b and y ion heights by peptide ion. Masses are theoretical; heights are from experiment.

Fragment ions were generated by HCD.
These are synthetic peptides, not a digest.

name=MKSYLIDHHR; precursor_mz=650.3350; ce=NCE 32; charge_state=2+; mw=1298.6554
[175.119, 26] "y1"
[260.143, 29] "b2"
[312.178, 16] "y2"
[347.175, 16] "b3"
[395.720, 3] "y6 2+"
[449.237, 66] "y3"
[477.251, 7] "y7 2+"
[510.238, 5] "b4"
[520.767, 24] "y8 2+"
[564.264, 31] "y4"
[584.815, 22] "y9 2+"
[623.322, 5] "b5"
[677.348, 46] "y5"
[736.406, 3] "b6"
[790.432, 35] "y6"
[851.433, 6] "b7"
[953.495, 32] "y7"
[988.492, 4] "b8"
[1040.527, 100] "y8"
[1125.551, 4] "b9"
[1168.622, 5] "y9"

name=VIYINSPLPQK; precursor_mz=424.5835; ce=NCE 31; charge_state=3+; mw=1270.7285
[147.113, 17] "y1"
[186.616, 1] "y3 2+"
[213.160, 25] "b2"
[275.171, 5] "y2"
[291.684, 4] "y5 2+"
[335.200, 1] "y6 2+"
[372.224, 100] "y3"
[376.223, 5] "b3"
[485.308, 10] "y4"
[530.295, 1] "y9 2+"
[582.361, 19] "y5"
[669.393, 7] "y6"
[783.436, 15] "y7"
[896.520, 6] "y8"
[1059.583, 1] "y9"

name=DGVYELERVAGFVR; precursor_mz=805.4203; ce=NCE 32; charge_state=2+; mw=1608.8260
[173.056, 1] "b2"
[175.119, 18] "y1"
[272.124, 8] "b3"
[274.187, 1] "y2"
[402.746, 11] "y7 2+"
[421.256, 1] "y3"
[435.187, 2] "b4"
[467.267, 1] "y8 2+"
[478.277, 3] "y4"
[523.809, 9] "y9 2+"
[549.314, 4] "y5"
[564.230, 2] "b5"
[588.330, 2] "y10 2+"
[595.296, 1] "b11 2+"
[648.383, 5] "y6"
[668.830, 1] "b12 2+"
[669.862, 1] "y11 2+"
[677.314, 1] "b6"
[719.396, 1] "y12 2+"
[747.907, 100] "y13 2+"
[933.526, 1] "y8"
[962.458, 2] "b8"
[1061.526, 1] "b9"
[1132.563, 1] "b10"
[1189.585, 2] "b11"
[1336.653, 2] "b12"
[1435.722, 1] "b13"

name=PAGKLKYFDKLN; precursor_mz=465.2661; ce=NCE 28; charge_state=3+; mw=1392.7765
[133.061, 27] "y1"
[169.097, 23] "b2"
[226.119, 7] "b3"
[246.145, 8] "y2"
[298.200, 36] "b6 2+"
[318.671, 1] "y5 2+"
[354.214, 9] "b4"
[374.240, 7] "y3"
[379.732, 20] "b7 2+"
[400.203, 7] "y6 2+"
[453.266, 7] "b8 2+"
[464.250, 5] "y7 2+"
[467.298, 9] "b5"
[489.267, 12] "y4"
[510.779, 10] "b9 2+"
[520.792, 3] "y8 2+"
[574.827, 29] "b10 2+"
[584.840, 3] "y9 2+"
[595.393, 6] "b6"
[613.351, 58] "y10 2+"
[631.369, 28] "b11 2+"
[636.335, 22] "y5"
[648.869, 100] "y11 2+"
[758.456, 4] "b7"
[799.398, 17] "y6"
[905.524, 1] "b8"
[927.493, 5] "y7"
[1020.551, 2] "b9"
[1040.578, 3] "y8"

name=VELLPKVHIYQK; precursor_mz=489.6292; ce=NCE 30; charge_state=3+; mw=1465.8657
[147.113, 5] "y1"
[229.118, 42] "b2"
[275.171, 4] "y2"
[342.202, 11] "b3"
[344.692, 3] "y5 2+"
[438.235, 9] "y3"
[455.286, 1] "b4"
[458.274, 5] "y7 2+"
[458.784, 2] "b8 2+"
[506.801, 100] "y8 2+"
[551.319, 5] "y4"
[563.343, 20] "y9 2+"
[619.885, 23] "y10 2+"
[684.406, 18] "y11 2+"
[688.378, 9] "y5"
[787.446, 12] "y6"
[915.541, 4] "y7"
[1012.594, 29] "y8"
[1125.678, 1] "y9"

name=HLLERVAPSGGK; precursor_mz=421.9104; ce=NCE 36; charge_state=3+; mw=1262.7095
[147.113, 100] "y1"
[204.134, 31] "y2"
[251.150, 56] "b2"
[261.156, 28] "y3"
[325.193, 10] "b5 2+"
[348.188, 6] "y4"
[410.245, 38] "b7 2+"
[445.241, 27] "y5"
[507.291, 19] "y10 2+"
[563.833, 10] "y11 2+"
[819.484, 9] "b7"